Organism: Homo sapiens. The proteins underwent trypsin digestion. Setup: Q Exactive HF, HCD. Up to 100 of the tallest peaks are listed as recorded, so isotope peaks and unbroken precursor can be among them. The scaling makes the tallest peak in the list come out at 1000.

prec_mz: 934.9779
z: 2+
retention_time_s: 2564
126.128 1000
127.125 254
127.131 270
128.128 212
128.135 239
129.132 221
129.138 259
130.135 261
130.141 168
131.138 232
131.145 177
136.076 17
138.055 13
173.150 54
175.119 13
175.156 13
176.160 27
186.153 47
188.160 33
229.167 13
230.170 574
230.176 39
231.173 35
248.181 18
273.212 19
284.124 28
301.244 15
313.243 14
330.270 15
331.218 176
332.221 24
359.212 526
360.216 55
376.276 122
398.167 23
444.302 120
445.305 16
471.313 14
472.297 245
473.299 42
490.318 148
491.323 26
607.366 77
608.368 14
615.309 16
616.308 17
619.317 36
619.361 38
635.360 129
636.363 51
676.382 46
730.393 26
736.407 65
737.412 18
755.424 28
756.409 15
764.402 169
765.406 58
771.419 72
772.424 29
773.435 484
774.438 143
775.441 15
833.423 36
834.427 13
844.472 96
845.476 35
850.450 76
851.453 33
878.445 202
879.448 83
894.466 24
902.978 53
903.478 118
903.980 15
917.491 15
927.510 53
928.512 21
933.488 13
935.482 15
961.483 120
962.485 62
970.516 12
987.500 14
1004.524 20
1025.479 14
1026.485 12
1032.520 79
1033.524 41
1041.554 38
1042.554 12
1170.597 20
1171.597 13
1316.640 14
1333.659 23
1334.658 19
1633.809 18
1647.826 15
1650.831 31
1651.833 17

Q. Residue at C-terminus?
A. Lysine [K].

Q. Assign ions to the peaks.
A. 376.276: y1; 490.318: y2; 619.361: y3; 676.382: y4; 773.435: y5; 844.472: y6; 359.212: b1; 472.297: b2; 635.360: b3; 764.402: b4; 878.445: b5; 1025.479: b6; 755.424: y5-H2O; 756.409: y5-NH3; 927.510: y7-CH4SO; 1041.554: y8-CH4SO; 1170.597: y9-CH4SO; 1333.659: y10-CH4SO; 961.483: b6-CH4SO; 1032.520: b7-CH4SO; 331.218: a1; 444.302: a2; 607.366: a3; 736.407: a4; 850.450: a5; 902.978: p-CH4SO^2; 284.124: int(PGE); 398.167: int(PGEN); 136.076: imm(Y); 230.170: cleaved tag; 126.128: reporter ion; 127.125: reporter ion; 127.131: reporter ion; 128.128: reporter ion; 128.135: reporter ion; 129.132: reporter ion; 129.138: reporter ion; 130.135: reporter ion; 130.141: reporter ion; 131.138: reporter ion; 131.145: reporter ion; 231.173: cleaved tag isotope; 332.221: a1 isotope; 360.216: b1 isotope; 445.305: a2 isotope; 473.299: b2 isotope; 491.323: y2 isotope; 608.368: a3 isotope; 636.363: b3 isotope; 737.412: a4 isotope; 765.406: b4 isotope; 774.438: y5 isotope; 775.441: y5 2nd isotope; 845.476: y6 isotope; 851.453: a5 isotope; 879.448: b5 isotope; 928.512: y7-CH4SO isotope; 962.485: b6-CH4SO isotope; 1026.485: b6 isotope; 1033.524: b7-CH4SO isotope; 1042.554: y8-CH4SO isotope; 1171.597: y9-CH4SO isotope; 1334.658: y10-CH4SO isotope

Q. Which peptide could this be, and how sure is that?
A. [TMT6plex]-EIYENM[Oxidation]APGENK[TMT6plex], confident, 99%

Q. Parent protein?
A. 26S proteasome non-ATPase regulatory subunit 2 (PSMD2, Q13200), residues 108 to 119.

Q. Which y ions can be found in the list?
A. y1, y2, y3, y4, y5 and y6.

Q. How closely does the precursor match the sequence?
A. The m/z calculates to 934.9769, so the error is +1.1 ppm.